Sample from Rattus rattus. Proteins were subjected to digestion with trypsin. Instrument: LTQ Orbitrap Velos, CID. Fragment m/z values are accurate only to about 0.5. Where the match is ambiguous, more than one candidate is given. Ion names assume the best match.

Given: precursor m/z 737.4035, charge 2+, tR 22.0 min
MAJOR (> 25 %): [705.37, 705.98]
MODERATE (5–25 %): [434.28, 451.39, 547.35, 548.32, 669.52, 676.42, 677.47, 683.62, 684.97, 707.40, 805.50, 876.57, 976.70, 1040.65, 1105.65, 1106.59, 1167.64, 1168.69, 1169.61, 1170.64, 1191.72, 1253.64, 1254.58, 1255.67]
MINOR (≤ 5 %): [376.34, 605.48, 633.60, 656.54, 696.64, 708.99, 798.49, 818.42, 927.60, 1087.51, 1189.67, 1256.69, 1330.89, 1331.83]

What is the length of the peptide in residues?
7 residues.

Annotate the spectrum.
451.39 is y1 +K(+304.21), 669.52 is y3 +AM(+15.99), 798.49 is y4 +E, 927.60 is y5 +E, 1040.65 is y6 +I, 434.28 is b1 +(+304.21)-E, 547.35 is b2 +I, 676.42 is b3 +E, 805.50 is b4 +E, 876.57 is b5 +A, 677.47 is b3 iso1

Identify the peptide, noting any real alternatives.
#1 (+304.21)-EIEEAM(+15.99)K(+304.21) (secure)

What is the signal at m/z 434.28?
Assignment for m/z 434.28: b1, i.e. the first residue (E), charge 1+.

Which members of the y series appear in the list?
y1, y3, y4, y5 and y6.